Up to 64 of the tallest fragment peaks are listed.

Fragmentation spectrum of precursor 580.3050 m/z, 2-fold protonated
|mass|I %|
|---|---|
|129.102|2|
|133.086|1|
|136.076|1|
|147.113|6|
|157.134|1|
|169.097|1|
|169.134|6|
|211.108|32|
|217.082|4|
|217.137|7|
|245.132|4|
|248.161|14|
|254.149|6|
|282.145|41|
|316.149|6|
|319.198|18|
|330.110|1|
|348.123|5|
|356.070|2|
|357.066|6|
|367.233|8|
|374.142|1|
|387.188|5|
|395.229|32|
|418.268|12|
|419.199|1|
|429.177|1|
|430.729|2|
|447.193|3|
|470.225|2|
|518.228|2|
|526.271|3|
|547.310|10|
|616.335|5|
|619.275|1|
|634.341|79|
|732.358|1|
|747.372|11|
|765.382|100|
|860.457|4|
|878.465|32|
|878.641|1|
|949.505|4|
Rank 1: LN[-17.0265]ALMSEVATK - fair
Measured neutral mass: 1158.595 Da
What each peak is: y1-H2O+ = 129.102; y1+ = 147.113; b2+ = 211.108; internal SE = 217.082; internal LM-CO = 217.137; internal LM = 245.132; y2+ = 248.161; a3+ = 254.149; b3+ = 282.145; internal SEV = 316.149; y3+ = 319.198; internal MSE-H2O = 330.110; internal MSE = 348.123; a4+ = 367.233; internal SEVA = 387.188; b4+ = 395.229; y4+ = 418.268; y8-H2O++ = 430.729; internal MSEV = 447.193; b5+ = 526.271; y5+ = 547.310; y6-H2O+ = 616.335; y6+ = 634.341; y7-H2O+ = 747.372; y7+ = 765.382; y8-H2O+ = 860.457; y8+ = 878.465; y9+ = 949.505

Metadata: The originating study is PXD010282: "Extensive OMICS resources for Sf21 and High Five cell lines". Species in the dataset: Spodoptera frugiperda and Trichoplusia ni. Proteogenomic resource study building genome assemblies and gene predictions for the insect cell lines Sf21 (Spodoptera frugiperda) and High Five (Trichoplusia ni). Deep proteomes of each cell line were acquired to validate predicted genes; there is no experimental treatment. Conditions of this sample: strain: High Five; material: cells; extract: tryptic peptides, high pH reversed-phase prefractionated; method: MaxQuant Andromeda peak list, HCD FTMS. Proteins were digested with trypsin. Multiply charged fragments may be listed at their singly charged m/z, since the data were charge-deconvoluted.